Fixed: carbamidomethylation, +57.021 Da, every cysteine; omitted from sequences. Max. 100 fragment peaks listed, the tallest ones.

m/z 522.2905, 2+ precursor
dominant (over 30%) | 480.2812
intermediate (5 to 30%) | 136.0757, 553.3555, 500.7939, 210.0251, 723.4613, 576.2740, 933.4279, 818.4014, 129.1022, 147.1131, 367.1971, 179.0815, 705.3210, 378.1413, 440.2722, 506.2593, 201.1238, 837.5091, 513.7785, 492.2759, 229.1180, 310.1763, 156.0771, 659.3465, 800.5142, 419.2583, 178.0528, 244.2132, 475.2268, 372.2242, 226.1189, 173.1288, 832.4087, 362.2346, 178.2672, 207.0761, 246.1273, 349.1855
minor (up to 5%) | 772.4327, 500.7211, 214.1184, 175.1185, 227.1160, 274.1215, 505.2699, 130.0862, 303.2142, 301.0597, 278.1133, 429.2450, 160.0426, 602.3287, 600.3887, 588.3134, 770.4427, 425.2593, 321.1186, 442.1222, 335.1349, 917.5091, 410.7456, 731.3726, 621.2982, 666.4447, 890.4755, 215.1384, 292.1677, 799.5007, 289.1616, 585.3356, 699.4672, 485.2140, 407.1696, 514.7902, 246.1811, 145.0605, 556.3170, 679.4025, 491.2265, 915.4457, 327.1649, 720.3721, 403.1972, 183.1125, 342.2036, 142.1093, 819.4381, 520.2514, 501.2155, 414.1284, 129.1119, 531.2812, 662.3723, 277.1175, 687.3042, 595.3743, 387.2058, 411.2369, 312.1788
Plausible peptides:
- (+43.01)-YNGLIHRK (90%)
Monoisotopic mass: 1042.5672 Da
Precursor error: -0.7 ppm
Matched intensity: 27%
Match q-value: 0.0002
Protein: Large ribosomal subunit protein eL28 (Rpl28, P41105)
Taxon: Mus musculus
Precursor neutral mass: 1042.566 Da
Ions assigned: 129.1022: y1-H2O, 129.1119: Imm-R, 130.0862: y1-NH3, 136.0757: Imm-Y, 147.1131: y1, 179.0815: a1, 207.0761: b1, 303.2142: y2, 321.1186: b2, 362.2346: y6 2+, 378.1413: b3, 410.7456: y7-NH3 2+, 419.2583: y7 2+, 440.2722: y3, 491.2265: b4, 513.7785: precursor-NH3 2+, 553.3555: y4, 666.4447: y5, 723.4613: y6, 837.5091: y7

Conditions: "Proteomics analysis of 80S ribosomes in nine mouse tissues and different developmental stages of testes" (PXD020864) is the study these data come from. Species sampled: Mus musculus. The peptides come from proteins digested with trypsin. Precursors were fragmented using HCD; instrument: Orbitrap Fusion Lumos.